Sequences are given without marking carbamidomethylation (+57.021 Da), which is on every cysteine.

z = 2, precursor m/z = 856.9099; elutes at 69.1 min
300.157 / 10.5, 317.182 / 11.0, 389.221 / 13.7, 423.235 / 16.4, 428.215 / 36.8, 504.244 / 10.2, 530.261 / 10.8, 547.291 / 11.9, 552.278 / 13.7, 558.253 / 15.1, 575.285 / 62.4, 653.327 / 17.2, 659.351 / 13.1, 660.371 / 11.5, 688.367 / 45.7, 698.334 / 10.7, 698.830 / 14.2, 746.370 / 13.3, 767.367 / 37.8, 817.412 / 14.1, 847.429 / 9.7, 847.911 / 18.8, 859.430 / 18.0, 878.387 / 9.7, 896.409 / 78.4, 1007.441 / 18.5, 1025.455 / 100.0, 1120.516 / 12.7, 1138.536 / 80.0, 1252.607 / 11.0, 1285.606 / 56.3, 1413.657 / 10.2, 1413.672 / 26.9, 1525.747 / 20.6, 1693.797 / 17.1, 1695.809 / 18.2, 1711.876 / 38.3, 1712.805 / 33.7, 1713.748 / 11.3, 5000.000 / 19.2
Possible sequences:
- ADLQFLEENTEFTR, 0.99
Modified residues: none
Monoisotopic mass: 1711.8053 Da
Cleavages seen: 9 of 13
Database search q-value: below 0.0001
From protein: Uncharacterized protein (XAT740_LOCUS53449, A0A816DW12)
Residues: 13-26
Observed mass: 1711.805 Da
Fragment annotation: 300.157 is b3 | 389.221 is internal LQF | 423.235 is y3 | 428.215 is b4 | 504.244 is internal DLQF | 547.291 is a5 | 552.278 is y4 | 558.253 is b5-NH3 | 575.285 is b5 | 653.327 is y5 | 660.371 is a6 | 688.367 is b6 | 698.334 is y11-H2O++ | 698.830 is y11-NH3++ | 767.367 is y6 | 817.412 is b7 | 847.911 is p-H2O++ | 896.409 is y7 | 1007.441 is y8-H2O | 1025.455 is y8 | 1138.536 is y9 | 1285.606 is y10 | 1413.657 is y11 | 1712.805 is p

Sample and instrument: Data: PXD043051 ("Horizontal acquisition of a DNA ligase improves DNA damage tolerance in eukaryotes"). Species sampled: Adineta vaga. Sample details: material: whole animal soluble protein extract. Proteolysis: trypsin. Acquired on timsTOF Pro.